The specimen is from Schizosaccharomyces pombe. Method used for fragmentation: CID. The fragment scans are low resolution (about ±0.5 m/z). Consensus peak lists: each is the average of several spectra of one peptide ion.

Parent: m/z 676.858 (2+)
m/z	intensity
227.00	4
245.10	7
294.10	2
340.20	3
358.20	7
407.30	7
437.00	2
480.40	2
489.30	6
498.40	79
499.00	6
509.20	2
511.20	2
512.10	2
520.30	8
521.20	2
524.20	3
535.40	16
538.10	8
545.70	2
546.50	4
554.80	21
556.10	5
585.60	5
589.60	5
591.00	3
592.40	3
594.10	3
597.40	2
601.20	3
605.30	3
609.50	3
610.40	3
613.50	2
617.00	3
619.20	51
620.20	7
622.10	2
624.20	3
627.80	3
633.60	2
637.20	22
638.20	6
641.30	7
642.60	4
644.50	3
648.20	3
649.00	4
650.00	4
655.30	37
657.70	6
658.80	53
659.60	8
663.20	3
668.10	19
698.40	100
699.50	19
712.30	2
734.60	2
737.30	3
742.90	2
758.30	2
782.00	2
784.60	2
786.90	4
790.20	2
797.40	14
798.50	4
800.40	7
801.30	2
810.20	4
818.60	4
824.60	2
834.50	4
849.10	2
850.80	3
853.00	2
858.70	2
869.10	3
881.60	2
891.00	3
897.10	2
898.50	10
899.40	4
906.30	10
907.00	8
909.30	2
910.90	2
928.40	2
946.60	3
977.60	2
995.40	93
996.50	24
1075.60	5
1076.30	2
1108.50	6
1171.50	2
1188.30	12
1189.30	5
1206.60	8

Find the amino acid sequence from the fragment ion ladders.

The neutral mass calculated from the precursor m/z 676.858 and charge 2+ is 1351.701 Da.

Beginning at water plus a proton (19.018), read the y ions from the C-terminus:
y? 407.30: +388.28 = an unread stretch
y? 535.40: +128.10 = K/Q
y? 698.40: +163.00 = Y
y? 797.40: +99.00 = V
y? 898.50: +101.10 = T
y? 995.40: +96.90 = P
From the last y ion to the whole peptide (MH+): 357.31 = an unread stretch

b series (read from the N-terminus; start 1.007, a proton):
b2 245.10: +244.09 = a gap consistent with D + E, or F + P, or L/I + M, or M(+15.99) + P
b3 358.20: +113.10 = L/I
b? 655.30: +297.10 = an unread stretch
b? 1206.60: +551.30 = an unread stretch
How far from the last b ion to MH+ minus water? 128.10 = K/Q

Given the precursor mass, the b ion at 1206.60 and the y ion at 407.30 break bonds that are 260.18 apart: a gap consistent with E + M, or F + L/I, or L/I + M(+15.99), or P + Y

From these steps alone: [gap 244.09]LPTVY(K/Q)[gap 260.18](K/Q). Mass does not tell L from I, so L stands for either.

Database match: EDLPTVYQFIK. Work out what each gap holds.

244.09 = ED (calculated 244.070)
260.18 = FI (calculated 260.152)
The whole peptide comes to 1351.702 Da, against 1351.701 measured.

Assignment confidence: almost certain
Fragment ions:
407.30  y3
535.40  y4
698.40  y5
797.40  y6
898.50  y7
995.40  y8
498.40  y8++
554.80  y9++
245.10  b2
358.20  b3
655.30  b6
1206.60  b10
977.60  y8-H2O
227.00  b2-H2O
340.20  b3-H2O
637.20  b6-H2O
800.40  b7-H2O
928.40  b8-H2O
1075.60  b9-H2O
668.10  precursor-H2O++
638.20  b6-H2O 13C
699.50  y5 13C
798.50  y6 13C
801.30  b7-H2O 13C
899.40  y7 13C
996.50  y8 13C